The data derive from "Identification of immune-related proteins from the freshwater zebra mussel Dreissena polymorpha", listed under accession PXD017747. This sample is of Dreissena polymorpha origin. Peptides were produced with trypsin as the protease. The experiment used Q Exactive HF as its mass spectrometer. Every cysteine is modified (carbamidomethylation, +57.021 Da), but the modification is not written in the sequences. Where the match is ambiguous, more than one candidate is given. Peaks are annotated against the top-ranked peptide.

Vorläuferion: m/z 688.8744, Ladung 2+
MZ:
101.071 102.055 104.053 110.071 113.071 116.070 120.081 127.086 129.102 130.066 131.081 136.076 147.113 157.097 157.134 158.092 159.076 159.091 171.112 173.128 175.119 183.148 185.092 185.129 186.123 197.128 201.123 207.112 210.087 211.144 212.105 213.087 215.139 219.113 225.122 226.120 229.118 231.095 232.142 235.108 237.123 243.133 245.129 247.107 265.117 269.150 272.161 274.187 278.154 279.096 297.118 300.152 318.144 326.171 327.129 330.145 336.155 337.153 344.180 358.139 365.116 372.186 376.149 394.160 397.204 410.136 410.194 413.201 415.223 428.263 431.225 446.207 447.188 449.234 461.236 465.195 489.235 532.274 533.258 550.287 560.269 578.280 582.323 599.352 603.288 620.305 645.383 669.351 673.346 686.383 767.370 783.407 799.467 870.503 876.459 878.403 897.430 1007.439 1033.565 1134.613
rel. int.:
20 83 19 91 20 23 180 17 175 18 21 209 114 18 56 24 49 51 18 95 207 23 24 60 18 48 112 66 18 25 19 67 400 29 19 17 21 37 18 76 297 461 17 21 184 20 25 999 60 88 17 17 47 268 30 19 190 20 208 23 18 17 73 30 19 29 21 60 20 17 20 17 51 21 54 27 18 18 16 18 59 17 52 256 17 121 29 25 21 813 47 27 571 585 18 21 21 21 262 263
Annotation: 102.055: immonium E | 136.076: immonium Y | 157.097: int SP-CO | 157.134: int AI-CO | 158.092: y1-NH3 | 173.128: int IS-CO | 175.119: y1 | 183.148: int PI-CO | 185.092: int SP | 185.129: int AI | 201.123: int IS | 207.112: int YA-CO | 211.144: int PI | 215.139: a2 | 225.122: b2-H2O | 229.118: int ID | 235.108: int YA | 237.123: int TY-CO | 243.133: b2 | 247.107: int TY-H2O | 265.117: int TY | 272.161: int AIS | 274.187: y2 | 318.144: int TYA-H2O | 326.171: b3-H2O | 336.155: int TYA | 344.180: b3 | 372.186: y3-NH3 | 376.149: int ETY-H2O | 394.160: int ETY | 413.201: int SPID | 465.195: int ETYA | 489.235: b4-H2O | 550.287: a5 | 560.269: b5-H2O | 578.280: b5 | 582.323: y5-NH3 | 599.352: y5 | 669.351: y6-NH3 | 686.383: y6 | 799.467: y7 | 870.503: y8 | 1033.565: y9 | 1134.613: y10
Top hit: LETYAISPIDVR
Match confidence: near certain
Could also be: none
Modified residues: none
Precursor mass error: -0.4 ppm
Bonds covered: 8 of 11
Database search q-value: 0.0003
Protein match: Macroglobulin domain-containing protein (DPMN_128610, A0A9D4JVX0)
Residues the ladder does not order: L1-E2, P8-D10